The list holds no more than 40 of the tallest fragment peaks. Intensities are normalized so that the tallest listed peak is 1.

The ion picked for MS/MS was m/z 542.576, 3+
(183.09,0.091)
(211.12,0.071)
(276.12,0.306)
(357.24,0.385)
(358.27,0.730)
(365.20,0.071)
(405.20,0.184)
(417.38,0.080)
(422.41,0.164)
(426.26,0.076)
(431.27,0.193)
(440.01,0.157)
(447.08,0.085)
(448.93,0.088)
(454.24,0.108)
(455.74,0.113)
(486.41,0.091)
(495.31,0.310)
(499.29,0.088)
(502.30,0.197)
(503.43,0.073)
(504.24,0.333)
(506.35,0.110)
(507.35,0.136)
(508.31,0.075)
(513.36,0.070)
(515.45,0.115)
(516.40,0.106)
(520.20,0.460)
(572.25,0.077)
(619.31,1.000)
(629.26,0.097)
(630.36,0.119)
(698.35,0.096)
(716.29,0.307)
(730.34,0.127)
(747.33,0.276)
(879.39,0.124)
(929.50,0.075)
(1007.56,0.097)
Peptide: [Carbamidomethyl]-NRDEGSYQVDETR (45%); else NRD[Carbamidomethyl]EGSYQVDETR (15%); else NRDE[Carbamidomethyl]GSYQVDETR (10%)
The fragments leave the site open.
Peak labels, taking the likeliest candidate:
mz,ion
276.12,y2
365.20,y6-18^2+
405.20,y3
426.26,b3-17
431.27,b7-18^2+
440.01,b7^2+
455.74,y7^2+
495.31,b8-18^2+
499.29,y8^2+
502.30,y4-18
503.43,y4-18 13C
504.24,b8^2+
520.20,y4
572.25,b4
619.31,y5
629.26,b5
716.29,b6
730.34,y6-17
747.33,y6
879.39,b7
1007.56,b8

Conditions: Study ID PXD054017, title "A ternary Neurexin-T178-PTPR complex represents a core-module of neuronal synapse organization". Organisms in this study: Mus musculus and Rattus norvegicus. Recorded for this sample: material: brain membrane fraction; treatment: affinity purification with anti-NRX1-3; method: Orbitrap Elite, CID top10. Digestion enzyme: trypsin. Fragment tolerance: 0.5 m/z.